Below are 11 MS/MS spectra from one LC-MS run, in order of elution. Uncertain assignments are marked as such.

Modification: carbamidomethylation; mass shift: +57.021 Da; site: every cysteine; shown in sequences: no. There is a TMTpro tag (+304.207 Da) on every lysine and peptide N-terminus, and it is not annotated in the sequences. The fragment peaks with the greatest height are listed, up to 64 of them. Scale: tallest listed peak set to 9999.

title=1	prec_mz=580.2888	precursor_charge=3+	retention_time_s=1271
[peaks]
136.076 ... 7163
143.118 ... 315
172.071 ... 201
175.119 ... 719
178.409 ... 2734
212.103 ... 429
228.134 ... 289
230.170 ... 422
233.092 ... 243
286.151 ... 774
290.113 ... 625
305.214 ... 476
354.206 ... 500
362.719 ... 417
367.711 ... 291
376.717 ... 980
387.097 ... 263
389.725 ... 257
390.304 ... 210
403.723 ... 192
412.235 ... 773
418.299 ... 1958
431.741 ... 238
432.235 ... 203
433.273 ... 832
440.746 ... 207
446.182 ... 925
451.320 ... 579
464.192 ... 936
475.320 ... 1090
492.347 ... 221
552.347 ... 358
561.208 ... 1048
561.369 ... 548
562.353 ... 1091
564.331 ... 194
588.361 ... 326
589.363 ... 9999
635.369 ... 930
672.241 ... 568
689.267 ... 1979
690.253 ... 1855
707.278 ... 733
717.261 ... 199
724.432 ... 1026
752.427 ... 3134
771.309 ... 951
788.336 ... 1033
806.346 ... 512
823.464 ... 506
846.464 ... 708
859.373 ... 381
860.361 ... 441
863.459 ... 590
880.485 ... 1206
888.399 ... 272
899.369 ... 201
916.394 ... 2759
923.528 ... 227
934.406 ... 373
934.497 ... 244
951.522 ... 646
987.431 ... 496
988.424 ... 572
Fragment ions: nothing assigned
Proposed sequence: no reliable match

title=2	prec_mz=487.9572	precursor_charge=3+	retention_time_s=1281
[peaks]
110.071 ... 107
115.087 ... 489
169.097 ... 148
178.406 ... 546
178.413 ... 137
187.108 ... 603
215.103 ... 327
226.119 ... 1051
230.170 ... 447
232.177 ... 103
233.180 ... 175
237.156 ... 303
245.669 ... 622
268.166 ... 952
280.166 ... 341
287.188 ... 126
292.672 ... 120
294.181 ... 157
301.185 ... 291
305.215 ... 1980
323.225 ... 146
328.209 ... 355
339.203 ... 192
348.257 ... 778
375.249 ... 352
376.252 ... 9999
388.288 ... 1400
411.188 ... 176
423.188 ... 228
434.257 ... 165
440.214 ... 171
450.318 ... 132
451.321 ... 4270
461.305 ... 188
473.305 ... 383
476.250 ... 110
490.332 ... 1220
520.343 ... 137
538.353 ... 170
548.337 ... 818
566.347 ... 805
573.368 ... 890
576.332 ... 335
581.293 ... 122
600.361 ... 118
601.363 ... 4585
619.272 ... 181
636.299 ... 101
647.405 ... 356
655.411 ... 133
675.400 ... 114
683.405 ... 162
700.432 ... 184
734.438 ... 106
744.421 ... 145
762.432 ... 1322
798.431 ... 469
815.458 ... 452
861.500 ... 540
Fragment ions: 451.321: y1 +K, 548.337: y2 +D[Dehydrated], 647.405: y3 +V, 762.432: y4 +D, 861.500: y5 +V, 376.252: b1 +A, 473.305: b2 +P, 601.363: b3 +Q, 700.432: b4 +V, 815.458: b5 +D, 744.421: y4-H2O, 683.405: b4-NH3, 798.431: b5-NH3, 348.257: a1, 573.368: a3, 187.108: int(VD-CO), 215.103: int(VD), 226.119: int(PQ), 411.188: int(VDVD[Dehydrated]), 440.214: int(PQVD), 636.299: int(PQVDVD[Dehydrated]), 305.215: intact tag
Proposed sequence: APQVDVD[Dehydrated]K
Assignment confidence: 75%
Competing matches: other (25%)

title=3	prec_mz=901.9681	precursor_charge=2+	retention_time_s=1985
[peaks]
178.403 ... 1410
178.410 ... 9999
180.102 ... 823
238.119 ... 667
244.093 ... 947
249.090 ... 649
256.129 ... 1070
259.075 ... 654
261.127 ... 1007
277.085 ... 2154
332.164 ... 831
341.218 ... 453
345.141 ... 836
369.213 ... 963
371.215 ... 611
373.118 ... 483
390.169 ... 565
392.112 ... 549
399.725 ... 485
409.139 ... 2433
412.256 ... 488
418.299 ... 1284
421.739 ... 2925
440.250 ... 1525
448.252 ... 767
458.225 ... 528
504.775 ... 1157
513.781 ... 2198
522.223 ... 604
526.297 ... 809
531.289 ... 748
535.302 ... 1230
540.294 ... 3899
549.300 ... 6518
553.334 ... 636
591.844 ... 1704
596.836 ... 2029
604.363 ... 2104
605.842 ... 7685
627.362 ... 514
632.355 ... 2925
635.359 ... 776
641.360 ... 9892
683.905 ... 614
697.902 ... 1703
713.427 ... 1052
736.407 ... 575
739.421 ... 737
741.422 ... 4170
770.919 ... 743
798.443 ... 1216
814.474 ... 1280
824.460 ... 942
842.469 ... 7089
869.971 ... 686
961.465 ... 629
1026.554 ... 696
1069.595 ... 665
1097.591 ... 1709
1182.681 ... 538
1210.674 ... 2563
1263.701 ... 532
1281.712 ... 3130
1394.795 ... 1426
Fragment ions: 409.139: y3 +M[Oxidation]EN, 522.223: y4 +I, 961.465: y9, 418.299: b1 +I, 604.363: b3 +GE, 741.422: b4 +H, 842.469: b5 +T, 1026.554: b7 +PS, 513.781: b7++, 1097.591: b8 +A, 549.300: b8++, 1210.674: b9 +L, 605.842: b9++, 1281.712: b10 +A, 641.360: b10++, 1394.795: b11 +I, 697.902: b11++, 244.093: y2-H2O, 345.141: y3-CH4SO, 392.112: y3-NH3, 458.225: y4-CH4SO, 824.460: b5-H2O, 504.775: b7-H2O++, 540.294: b8-H2O++, 596.836: b9-H2O++, 1263.701: b10-H2O, 632.355: b10-H2O++, 713.427: a4, 814.474: a5, 1069.595: a8, 1182.681: a9, 869.971: precursor-CH4SO++, 238.119: int(PSA-H2O), 249.090: int(M[Oxidation]E-CO), 256.129: int(PSA), 259.075: int(M[Oxidation]E-H2O), 261.127: int(IM[Oxidation]), 277.085: int(M[Oxidation]E), 332.164: int(AIM[Oxidation]), 369.213: int(PSAL), 390.169: int(IM[Oxidation]E), 440.250: int(PSALA), 553.334: int(PSALAI)
Proposed sequence: IGEHTPSALAIM[Oxidation]EN
Assignment confidence: 99%
Competing matches: n/a
Calculated mass: 1801.9205 Da

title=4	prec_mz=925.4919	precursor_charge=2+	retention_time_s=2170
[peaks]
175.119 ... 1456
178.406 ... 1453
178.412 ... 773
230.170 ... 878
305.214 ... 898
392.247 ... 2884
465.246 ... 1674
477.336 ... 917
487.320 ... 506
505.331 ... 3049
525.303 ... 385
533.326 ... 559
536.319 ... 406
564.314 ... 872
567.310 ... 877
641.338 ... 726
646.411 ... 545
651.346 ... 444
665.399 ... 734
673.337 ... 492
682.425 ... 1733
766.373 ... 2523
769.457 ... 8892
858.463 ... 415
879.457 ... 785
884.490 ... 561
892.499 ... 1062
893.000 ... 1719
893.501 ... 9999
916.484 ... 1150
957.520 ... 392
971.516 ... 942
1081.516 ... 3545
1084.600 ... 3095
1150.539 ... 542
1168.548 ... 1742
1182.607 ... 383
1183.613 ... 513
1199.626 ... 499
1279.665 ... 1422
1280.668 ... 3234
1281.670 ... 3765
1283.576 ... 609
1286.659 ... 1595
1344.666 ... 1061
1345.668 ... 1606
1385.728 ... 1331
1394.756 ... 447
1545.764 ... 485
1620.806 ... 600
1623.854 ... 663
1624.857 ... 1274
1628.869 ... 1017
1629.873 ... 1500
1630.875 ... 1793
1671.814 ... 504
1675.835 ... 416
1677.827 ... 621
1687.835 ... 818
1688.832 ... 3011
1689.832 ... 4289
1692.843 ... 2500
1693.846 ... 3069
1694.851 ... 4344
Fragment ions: 175.119: y1 +R, 682.425: y6, 769.457: y7 +S, 884.490: y8 +D, 971.516: y9 +S, 1084.600: y10 +I, 1199.626: y11 +D, 1286.659: y12 +S, 1385.728: y13 +V, 465.246: b1 +C, 564.314: b2 +V, 651.346: b3 +S, 766.373: b4 +D, 879.457: b5 +I, 1081.516: b7 +SD, 1168.548: b8 +S, 665.399: y6-NH3, 1182.607: y11-NH3, 1150.539: b8-H2O, 536.319: a2, 916.484: precursor-H2O++, 305.214: intact tag, 1183.613: y11-NH3 13C
Proposed sequence: CVSDISDSPPTLVR
Assignment confidence: 90%
Competing matches: n/a
Calculated mass: 1848.9576 Da

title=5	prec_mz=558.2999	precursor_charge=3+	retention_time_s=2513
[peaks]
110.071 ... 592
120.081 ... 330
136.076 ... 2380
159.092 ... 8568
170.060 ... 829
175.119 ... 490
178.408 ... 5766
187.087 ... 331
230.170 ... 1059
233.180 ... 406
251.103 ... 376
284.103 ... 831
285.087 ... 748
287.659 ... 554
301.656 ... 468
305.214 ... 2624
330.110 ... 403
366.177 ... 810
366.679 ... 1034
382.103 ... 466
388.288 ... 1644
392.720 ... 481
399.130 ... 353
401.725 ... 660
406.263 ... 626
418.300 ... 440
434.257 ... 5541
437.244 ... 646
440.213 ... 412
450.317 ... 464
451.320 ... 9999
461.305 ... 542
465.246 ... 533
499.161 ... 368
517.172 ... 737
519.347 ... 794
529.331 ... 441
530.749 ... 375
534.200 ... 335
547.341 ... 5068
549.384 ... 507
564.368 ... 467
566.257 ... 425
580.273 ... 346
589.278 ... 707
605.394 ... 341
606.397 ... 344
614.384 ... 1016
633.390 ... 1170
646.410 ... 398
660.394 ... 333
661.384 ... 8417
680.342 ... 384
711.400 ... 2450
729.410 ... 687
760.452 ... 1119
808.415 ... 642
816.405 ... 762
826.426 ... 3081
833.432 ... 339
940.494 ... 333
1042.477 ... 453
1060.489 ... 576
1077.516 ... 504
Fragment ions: 451.320: y1 +K, 614.384: y2 +Y, 729.410: y3 +D, 826.426: y4 +D[Dehydrated], 434.257: b1 +E, 547.341: b2 +L, 661.384: b3 +N, 711.400: y3-H2O, 808.415: y4-H2O, 529.331: b2-H2O, 1042.477: b6-NH3, 406.263: a1, 519.347: a2, 633.390: a3, 284.103: int(WD[Dehydrated]), 399.130: int(WD[Dehydrated]D), 136.076: immonium Y, 159.092: immonium W, 305.214: intact tag
Proposed sequence: ELNWD[Dehydrated]DYK
Assignment confidence: 50%
Competing matches: ELNWDD[Dehydrated]YK (40%)
These differ only in where the modification sits.

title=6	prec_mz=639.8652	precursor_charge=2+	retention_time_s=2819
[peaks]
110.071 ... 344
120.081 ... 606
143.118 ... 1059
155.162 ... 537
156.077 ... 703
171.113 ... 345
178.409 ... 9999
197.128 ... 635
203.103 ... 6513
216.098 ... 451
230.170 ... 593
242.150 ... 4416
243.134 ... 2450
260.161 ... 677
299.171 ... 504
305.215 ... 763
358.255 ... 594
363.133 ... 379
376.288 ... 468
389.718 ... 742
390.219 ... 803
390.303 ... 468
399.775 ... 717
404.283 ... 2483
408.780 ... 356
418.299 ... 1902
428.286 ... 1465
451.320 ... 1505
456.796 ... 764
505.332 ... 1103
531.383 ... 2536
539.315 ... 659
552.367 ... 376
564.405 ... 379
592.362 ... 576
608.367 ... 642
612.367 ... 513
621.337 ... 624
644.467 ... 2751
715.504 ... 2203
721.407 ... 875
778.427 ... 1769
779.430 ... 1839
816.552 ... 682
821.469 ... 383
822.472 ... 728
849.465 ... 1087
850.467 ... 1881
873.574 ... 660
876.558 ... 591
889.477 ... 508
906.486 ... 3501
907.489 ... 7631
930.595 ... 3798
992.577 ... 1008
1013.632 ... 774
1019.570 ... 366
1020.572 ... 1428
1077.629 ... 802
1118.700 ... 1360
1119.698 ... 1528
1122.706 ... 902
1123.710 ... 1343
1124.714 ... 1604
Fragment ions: 260.161: y2 +QL, 404.283: b1 +V, 505.332: b2 +T, 592.362: b3 +S, 721.407: b4 +E, 778.427: b5 +G, 849.465: b6 +A, 906.486: b7 +G, 1019.570: b8 +L, 242.150: y2-H2O, 243.134: y2-NH3, 376.288: a1, 821.469: a6, 305.215: intact tag
Proposed sequence: VTSEGAGLQL
Assignment confidence: 99%
Competing matches: n/a
Calculated mass: 1277.7152 Da

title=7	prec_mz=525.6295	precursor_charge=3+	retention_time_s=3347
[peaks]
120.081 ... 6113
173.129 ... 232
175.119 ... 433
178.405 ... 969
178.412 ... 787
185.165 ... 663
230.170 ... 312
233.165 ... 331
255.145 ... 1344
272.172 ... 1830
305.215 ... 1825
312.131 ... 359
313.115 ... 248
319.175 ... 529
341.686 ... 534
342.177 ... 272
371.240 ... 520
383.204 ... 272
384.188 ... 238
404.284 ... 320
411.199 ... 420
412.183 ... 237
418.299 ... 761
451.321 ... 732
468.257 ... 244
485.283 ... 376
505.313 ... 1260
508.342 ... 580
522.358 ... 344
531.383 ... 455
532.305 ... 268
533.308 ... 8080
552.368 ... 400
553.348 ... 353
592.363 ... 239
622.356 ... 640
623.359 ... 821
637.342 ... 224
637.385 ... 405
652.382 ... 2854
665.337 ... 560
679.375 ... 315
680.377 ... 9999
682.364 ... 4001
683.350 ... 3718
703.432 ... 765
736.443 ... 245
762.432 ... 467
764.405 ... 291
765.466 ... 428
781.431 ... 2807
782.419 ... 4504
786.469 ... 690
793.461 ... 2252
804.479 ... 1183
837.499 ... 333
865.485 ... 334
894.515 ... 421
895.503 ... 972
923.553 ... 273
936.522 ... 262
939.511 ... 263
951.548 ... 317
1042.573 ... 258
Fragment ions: 175.119: y1 +R, 272.172: y2 +P, 371.240: y3 +V, 485.283: y4 +N, 683.350: y6 +N[Ammonia-loss]T, 342.177: y6++, 782.419: y7 +V, 895.503: y8 +I, 1042.573: y9 +F, 533.308: b2 +PM, 680.377: b3 +F, 793.461: b4 +I, 255.145: y2-NH3, 468.257: y4-NH3, 665.337: y6-H2O, 764.405: y7-H2O, 505.313: a2, 652.382: a3, 765.466: a4, 313.115: int(N[Ammonia-loss]TN), 412.183: int(VN[Ammonia-loss]TN), 120.081: immonium F, 305.215: intact tag
Proposed sequence: PMFIVN[Ammonia-loss]TNVPR
Assignment confidence: 65%
Competing matches: PMFIVNTN[Ammonia-loss]VPR (5%); other (30%)
These differ only in where the modification sits.

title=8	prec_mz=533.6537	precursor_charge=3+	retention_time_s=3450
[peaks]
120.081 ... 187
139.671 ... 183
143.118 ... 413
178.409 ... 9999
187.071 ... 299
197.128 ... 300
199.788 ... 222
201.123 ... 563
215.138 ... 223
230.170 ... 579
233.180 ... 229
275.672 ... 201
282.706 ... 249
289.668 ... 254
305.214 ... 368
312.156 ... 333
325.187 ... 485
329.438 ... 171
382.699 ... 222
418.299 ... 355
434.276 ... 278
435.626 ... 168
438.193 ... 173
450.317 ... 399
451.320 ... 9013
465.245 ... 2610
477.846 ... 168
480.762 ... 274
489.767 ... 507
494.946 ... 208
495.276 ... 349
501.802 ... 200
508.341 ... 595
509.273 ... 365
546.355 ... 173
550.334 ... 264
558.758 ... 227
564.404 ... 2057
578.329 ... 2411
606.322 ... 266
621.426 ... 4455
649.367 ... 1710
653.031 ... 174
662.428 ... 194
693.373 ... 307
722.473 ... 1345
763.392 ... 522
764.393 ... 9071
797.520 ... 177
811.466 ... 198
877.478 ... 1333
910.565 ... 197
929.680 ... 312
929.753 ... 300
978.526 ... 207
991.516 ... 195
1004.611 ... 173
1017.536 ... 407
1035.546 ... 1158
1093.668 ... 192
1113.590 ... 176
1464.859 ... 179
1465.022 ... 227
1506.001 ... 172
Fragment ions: 451.320: y1 +K, 564.404: y2 +I, 282.706: y2++, 621.426: y3 +G, 722.473: y4 +T, 465.245: b1 +C, 578.329: b2 +L, 649.367: b3 +A, 764.393: b4 +D, 877.478: b5 +L, 978.526: b6 +T, 1035.546: b7 +G, 1017.536: b7-H2O, 550.334: a2, 187.071: int(AD), 197.128: int(LT-H2O), 215.138: int(LT), 305.214: intact tag
Proposed sequence: CLADLTGIK
Assignment confidence: 99%
Competing matches: n/a
Calculated mass: 1597.9359 Da

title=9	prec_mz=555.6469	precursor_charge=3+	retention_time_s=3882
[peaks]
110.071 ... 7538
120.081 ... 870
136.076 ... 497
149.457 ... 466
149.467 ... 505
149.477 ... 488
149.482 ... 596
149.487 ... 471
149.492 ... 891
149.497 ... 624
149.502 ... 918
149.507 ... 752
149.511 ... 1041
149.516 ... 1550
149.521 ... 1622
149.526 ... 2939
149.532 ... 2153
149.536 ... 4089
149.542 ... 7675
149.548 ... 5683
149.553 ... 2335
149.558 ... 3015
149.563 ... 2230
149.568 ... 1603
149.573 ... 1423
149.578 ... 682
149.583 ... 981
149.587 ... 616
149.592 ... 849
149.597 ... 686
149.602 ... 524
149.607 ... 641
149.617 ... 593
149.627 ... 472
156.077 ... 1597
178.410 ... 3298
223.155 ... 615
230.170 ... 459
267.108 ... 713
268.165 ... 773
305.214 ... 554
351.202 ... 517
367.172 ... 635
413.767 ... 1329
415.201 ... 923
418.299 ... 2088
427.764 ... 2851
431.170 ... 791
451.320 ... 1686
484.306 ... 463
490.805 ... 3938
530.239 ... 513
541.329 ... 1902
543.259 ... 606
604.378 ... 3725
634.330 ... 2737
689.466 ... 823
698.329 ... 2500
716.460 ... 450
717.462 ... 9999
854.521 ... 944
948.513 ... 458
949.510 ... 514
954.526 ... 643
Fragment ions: 156.077: y1 +H, 431.170: y3 +M[Oxidation]Q, 530.239: y4 +V, 698.329: y6 +PA, 418.299: b1 +I, 604.378: b2 +W, 717.462: b3 +L, 854.521: b4 +H, 427.764: b4++, 484.306: b5++ +I, 267.108: y2-NH3, 367.172: y3-CH4SO, 634.330: y6-CH4SO, 689.466: a3, 268.165: int(PAV), 415.201: int(PAVM[Oxidation]), 543.259: int(PAVM[Oxidation]Q), 110.071: immonium H, 305.214: intact tag
Proposed sequence: IWLHIPAVM[Oxidation]QH
Assignment confidence: 99%
Competing matches: n/a
Calculated mass: 1663.9193 Da

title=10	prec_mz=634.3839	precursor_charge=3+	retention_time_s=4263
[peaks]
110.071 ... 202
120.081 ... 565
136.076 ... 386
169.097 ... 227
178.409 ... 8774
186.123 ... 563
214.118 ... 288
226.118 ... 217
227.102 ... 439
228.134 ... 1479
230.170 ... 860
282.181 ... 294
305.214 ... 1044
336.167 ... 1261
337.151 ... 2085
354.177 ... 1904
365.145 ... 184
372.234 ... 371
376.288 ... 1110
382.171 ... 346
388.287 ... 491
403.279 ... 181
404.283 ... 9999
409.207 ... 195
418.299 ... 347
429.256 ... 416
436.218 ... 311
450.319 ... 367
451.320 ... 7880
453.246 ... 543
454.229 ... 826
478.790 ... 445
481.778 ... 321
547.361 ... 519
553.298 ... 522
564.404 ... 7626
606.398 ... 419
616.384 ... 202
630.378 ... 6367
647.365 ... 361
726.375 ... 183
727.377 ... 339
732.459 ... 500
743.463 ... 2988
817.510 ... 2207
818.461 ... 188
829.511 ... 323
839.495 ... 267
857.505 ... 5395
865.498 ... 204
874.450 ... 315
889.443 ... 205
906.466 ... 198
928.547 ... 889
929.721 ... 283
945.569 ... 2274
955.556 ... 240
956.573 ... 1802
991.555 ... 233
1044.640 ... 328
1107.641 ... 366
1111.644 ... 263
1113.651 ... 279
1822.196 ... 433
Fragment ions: 451.320: y1 +K, 564.404: y2 +L, 817.510: y5 +N[Ammonia-loss]GV, 945.569: y6 +Q, 1044.640: y7 +V, 404.283: b1 +V, 630.378: b3 +PE, 743.463: b4 +L, 857.505: b5 +N, 956.573: b6 +V, 928.547: y6-NH3, 839.495: b5-H2O, 376.288: a1, 829.511: a5, 186.123: int(NV-CO), 214.118: int(NV), 227.102: int(PE), 228.134: int(LN), 382.171: int(VQN[Ammonia-loss]G), 454.229: int(PELN), 553.298: int(PELNV), 305.214: intact tag
Proposed sequence: VPELNVQN[Ammonia-loss]GVLK
Assignment confidence: 70%
Competing matches: other (30%)

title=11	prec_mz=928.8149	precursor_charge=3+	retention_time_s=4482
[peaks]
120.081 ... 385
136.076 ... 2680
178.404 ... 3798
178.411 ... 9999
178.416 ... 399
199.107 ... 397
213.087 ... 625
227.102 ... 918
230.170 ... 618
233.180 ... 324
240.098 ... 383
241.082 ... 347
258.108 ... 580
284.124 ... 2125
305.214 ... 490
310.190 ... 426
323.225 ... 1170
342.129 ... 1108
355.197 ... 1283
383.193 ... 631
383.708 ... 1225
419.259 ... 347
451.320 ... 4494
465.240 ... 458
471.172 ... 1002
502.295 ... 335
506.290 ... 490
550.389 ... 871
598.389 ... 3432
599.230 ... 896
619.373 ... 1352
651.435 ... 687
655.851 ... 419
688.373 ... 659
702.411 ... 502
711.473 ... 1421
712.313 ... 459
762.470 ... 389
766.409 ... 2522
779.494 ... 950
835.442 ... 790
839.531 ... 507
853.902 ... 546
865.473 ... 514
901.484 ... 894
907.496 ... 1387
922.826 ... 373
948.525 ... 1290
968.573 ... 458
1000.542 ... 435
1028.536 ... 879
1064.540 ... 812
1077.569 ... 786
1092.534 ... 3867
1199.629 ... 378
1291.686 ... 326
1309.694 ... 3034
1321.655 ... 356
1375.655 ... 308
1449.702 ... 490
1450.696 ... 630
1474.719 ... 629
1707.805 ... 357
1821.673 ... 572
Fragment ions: 451.320: y1 +K, 598.389: y2 +F, 711.473: y3 +L, 839.531: y4 +Q, 968.573: y5 +E, 1309.694: y8 +PDE, 419.259: b1 +N, 506.290: b2 +S, 619.373: b3 +L, 766.409: b4 +M[Oxidation], 1092.534: b6 +YY, 1375.655: b9 +PEG, 1474.719: b10 +V, 1291.686: y8-H2O, 702.411: b4-CH4SO, 865.473: b5-CH4SO, 1028.536: b6-CH4SO, 1064.540: a6, 284.124: int(PEG), 342.129: int(PDE), 383.193: int(PEGV), 471.172: int(PDEE), 599.230: int(PDEEQ), 712.313: int(PDEEQL), 120.081: immonium F, 136.076: immonium Y, 305.214: intact tag
Proposed sequence: NSLM[Oxidation]YYPEGVPDEEQLFK at M+1
Assignment confidence: 90%
Competing matches: n/a
Calculated mass: 2782.4021 Da

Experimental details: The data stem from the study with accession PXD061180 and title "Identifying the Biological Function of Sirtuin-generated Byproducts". The sample derives from Homo sapiens. Recorded for this sample: strain: HCT116; material: cell lysate; extract: soluble fraction after 48-58 °C heat gradient; multiplexed treatments: water control, O-acetyl-ADP-ribose, ADP-ribose, nicotinamide, NAD, AMP (1 mM each). The enzyme used for digestion was trypsin. Run on Orbitrap Fusion Lumos, fragmented with HCD.